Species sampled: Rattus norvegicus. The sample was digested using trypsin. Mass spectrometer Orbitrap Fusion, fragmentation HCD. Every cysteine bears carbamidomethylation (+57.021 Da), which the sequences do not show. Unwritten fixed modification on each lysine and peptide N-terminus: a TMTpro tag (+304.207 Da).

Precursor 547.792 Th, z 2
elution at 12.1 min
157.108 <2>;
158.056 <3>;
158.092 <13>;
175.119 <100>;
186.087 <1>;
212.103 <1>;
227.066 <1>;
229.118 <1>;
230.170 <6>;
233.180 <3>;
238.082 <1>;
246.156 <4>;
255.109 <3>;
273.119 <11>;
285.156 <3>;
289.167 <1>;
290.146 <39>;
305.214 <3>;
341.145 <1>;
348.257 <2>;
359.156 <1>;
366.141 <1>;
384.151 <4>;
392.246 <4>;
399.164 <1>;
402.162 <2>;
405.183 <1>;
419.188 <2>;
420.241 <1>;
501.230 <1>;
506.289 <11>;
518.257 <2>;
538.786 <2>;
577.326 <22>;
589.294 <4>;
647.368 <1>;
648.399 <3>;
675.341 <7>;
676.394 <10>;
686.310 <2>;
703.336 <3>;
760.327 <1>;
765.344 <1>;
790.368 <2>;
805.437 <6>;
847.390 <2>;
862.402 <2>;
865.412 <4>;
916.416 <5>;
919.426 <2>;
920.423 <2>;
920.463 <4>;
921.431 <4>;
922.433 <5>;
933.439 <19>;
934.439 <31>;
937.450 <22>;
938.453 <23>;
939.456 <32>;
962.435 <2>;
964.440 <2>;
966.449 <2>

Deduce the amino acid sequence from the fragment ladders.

The precursor sits at m/z 547.792 with charge 2+, so the neutral mass is 1093.569 Da.

The y series is read from the C-terminus and starts from water plus a proton (19.018):
y1 175.119: +156.101 = R
y2 290.146: +115.027 = D
y3 419.188: +129.042 = E
y4 518.257: +99.069 = V
y5 589.294: +71.037 = A
y6 703.336: +114.042 = N
Delta mass, final y ion to intact peptide (MH+): 391.24 = S with the terminal +304.21

Take a proton (1.007) as the start and read the b series from the N-terminus:
b1 392.246: +391.239 = S with the terminal +304.21
b2 506.289: +114.043 = N
b3 577.326: +71.037 = A
b4 676.394: +99.068 = V
b5 805.437: +129.043 = E
b6 920.463: +115.026 = D
What remains between the final b ion and the whole peptide (MH+, less water)? 156.10 = R

Match = SNAVEDR, mass (calc.) = 1093.569 Da.

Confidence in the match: almost certain
Explained peaks:
- 175.119: y1
- 290.146: y2
- 419.188: y3
- 518.257: y4
- 589.294: y5
- 703.336: y6
- 392.246: b1
- 506.289: b2
- 577.326: b3
- 676.394: b4
- 805.437: b5
- 920.463: b6
- 157.108: y1-H2O
- 158.092: y1-NH3
- 273.119: y2-NH3
- 402.162: y3-NH3
- 501.230: y4-NH3
- 686.310: y6-NH3
- 648.399: a4
- 538.786: parent-H2O(2+)
- 186.087: internal NA
- 229.118: internal VE
- 285.156: internal NAV
- 305.214: tag ion